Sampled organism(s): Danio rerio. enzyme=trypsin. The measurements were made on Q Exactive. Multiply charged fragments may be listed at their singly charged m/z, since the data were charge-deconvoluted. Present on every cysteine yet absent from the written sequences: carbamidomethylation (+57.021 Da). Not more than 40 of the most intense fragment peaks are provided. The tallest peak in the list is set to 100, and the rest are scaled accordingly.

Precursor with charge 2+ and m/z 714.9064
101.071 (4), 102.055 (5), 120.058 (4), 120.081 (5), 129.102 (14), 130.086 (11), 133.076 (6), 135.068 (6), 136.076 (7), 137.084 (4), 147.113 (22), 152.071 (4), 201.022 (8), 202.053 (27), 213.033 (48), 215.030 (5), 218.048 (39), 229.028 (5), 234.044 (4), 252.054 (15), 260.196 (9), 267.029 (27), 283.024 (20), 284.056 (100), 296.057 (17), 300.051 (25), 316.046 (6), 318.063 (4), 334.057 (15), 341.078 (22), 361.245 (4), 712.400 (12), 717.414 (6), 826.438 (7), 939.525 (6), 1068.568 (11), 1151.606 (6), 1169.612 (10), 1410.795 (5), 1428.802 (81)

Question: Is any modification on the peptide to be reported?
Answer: No reportable modification.

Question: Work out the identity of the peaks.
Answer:
147.113: y1
260.196: y2
361.245: y3
717.414: y7
712.400: b6
826.438: b8
939.525: b9
1068.568: b10
1169.612: b11
129.102: y1-H2O
130.086: y1-NH3
1151.606: b11-H2O
1428.802: parent
102.055: E immonium

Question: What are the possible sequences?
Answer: VVREIDGGLETIK
Reliability: 99%
Other contenders: nothing close

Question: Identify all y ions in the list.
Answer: y1, y2, y3 and y7.

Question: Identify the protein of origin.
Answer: Electron transfer flavoprotein subunit beta (etfb, Q7ZV76), residues 161 to 173.